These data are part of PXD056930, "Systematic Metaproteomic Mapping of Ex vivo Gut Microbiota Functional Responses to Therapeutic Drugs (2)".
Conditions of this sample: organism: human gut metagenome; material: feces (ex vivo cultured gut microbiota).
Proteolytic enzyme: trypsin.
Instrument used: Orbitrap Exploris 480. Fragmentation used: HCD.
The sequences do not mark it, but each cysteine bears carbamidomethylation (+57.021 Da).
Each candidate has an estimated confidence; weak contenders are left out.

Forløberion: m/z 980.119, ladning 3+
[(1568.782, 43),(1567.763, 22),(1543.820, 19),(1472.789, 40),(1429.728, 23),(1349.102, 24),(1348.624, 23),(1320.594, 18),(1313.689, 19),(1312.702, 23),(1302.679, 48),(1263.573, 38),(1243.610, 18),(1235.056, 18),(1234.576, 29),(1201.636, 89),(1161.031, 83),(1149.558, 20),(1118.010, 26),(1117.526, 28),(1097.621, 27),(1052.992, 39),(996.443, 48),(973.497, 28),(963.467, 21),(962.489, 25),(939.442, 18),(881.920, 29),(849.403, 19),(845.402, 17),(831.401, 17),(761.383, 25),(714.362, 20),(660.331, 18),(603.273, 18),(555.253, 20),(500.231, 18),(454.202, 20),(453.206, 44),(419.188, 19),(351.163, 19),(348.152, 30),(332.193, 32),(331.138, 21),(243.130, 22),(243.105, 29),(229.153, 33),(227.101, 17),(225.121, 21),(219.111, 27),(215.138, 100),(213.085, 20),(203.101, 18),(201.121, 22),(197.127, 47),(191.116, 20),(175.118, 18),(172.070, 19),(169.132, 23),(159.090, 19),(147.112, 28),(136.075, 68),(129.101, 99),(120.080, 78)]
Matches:
  EIGNGFSELNDAEDQAERFQEQVNAK 0.90
Intensity explained: 41% | Bonds covered: 11 of 25 | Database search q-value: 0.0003 | Measured neutral mass: 2937.335 Da
Fragment assignments: 215.138 (a2), 129.101 (y1-H2O), 1161.031 (y20 2+), 120.080 (F immonium), 996.443 (y17 2+), 453.206 (b5-H2O), 1052.992 (y18 2+), 332.193 (y3), 1234.576 (y21 2+), 881.920 (y15 2+), 147.112 (y1), 1117.526 (y19 2+), 1429.728 (y12-H2O), 1348.624 (y24 2+), 243.130 (b2), 201.121 (y2-NH3), 225.121 (b2-H2O), 454.202 (b5-NH3), 939.442 (y16 2+), 660.331 (y11 2+)